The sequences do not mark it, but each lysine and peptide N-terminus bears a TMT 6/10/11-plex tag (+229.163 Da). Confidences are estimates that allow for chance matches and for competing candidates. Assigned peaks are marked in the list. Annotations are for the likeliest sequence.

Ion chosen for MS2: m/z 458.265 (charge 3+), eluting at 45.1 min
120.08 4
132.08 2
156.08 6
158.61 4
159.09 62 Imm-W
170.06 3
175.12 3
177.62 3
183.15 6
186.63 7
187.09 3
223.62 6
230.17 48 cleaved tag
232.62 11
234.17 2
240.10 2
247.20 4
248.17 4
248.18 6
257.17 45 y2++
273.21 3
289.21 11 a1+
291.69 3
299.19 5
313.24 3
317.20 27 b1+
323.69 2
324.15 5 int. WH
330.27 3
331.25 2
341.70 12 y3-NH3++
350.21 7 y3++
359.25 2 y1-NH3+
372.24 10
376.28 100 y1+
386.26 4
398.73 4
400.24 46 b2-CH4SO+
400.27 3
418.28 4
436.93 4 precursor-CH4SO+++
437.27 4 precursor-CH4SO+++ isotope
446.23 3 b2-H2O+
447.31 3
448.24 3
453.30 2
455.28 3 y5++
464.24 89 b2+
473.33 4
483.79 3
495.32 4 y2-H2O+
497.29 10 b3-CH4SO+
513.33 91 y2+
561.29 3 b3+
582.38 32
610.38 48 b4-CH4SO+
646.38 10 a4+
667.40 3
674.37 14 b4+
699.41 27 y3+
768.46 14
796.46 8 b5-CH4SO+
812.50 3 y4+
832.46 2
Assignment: SM[Oxidation]PLWHK
Match confidence: very high
Alternatives: -
Matched intensity: 78%; Backbone bonds with an ion: 6 of 6; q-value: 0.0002; Precursor neutral mass: 1371.773 Da

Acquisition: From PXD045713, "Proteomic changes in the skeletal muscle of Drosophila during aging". Species sampled: Drosophila melanogaster. Experimental condition: run type: fraction series; strain: w1118; material: thorax (skeletal muscle), male; mixed conditions: age 1 week and 8 weeks; fraction: 14. Cleavage enzyme: trypsin. Setup: Orbitrap Fusion, HCD.